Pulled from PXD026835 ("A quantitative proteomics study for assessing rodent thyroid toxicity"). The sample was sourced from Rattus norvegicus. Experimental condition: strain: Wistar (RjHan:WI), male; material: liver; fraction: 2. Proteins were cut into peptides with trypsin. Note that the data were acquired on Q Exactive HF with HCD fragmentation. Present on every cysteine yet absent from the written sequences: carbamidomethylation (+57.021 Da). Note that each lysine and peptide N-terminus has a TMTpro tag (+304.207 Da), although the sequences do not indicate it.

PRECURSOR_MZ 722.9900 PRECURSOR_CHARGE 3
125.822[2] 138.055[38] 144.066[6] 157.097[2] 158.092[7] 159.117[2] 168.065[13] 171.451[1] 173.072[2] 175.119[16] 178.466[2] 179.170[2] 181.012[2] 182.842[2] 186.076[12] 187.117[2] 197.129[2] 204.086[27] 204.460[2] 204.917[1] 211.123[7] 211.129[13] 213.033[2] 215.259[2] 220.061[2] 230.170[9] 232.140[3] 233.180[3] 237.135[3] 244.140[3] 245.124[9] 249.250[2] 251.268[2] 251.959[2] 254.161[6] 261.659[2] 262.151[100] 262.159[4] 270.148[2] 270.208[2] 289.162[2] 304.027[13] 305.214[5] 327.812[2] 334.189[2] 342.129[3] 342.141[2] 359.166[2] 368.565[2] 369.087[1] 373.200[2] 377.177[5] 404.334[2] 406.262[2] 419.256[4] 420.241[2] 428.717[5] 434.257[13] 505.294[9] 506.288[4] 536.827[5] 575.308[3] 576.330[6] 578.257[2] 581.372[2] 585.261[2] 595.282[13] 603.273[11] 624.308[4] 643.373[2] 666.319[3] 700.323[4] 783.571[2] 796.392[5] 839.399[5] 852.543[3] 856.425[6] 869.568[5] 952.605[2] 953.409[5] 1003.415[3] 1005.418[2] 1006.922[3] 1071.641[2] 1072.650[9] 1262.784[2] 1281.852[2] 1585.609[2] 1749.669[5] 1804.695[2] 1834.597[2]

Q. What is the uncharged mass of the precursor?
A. It comes to 2165.948 Da, via (m/z − 1.00728) × 3.

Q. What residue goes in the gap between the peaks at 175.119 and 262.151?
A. A residue mass of 87.032, that of serine (S), matches the observed gap of 87.032.

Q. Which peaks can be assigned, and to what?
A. 175.119 -> y1 | 262.151 -> y2 | 377.177 -> y3 | 603.273 -> y5 | 856.425 -> y7 | 428.717 -> y7^2+ | 419.256 -> b1 | 506.288 -> b2 | 666.319 -> b3 | 953.409 -> b13^2+ | 158.092 -> y1-NH3 | 244.140 -> y2-H2O | 245.124 -> y2-NH3 | 359.166 -> y3-H2O | 585.261 -> y5-H2O | 839.399 -> y7-NH3 | 342.129 -> PED internal | 595.282 -> PRPED internal | 305.214 -> cleaved tag

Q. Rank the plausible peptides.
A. NSCNQCNEPRPEDSR
Assignment confidence: very strong, 99%

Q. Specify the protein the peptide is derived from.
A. TATA-box binding protein associated factor 15 (Taf15, B2RYG5), residues 372 to 386.

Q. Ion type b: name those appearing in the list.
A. b1, b2, b3 and b13.

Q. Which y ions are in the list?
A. y1, y2, y3, y5 and y7.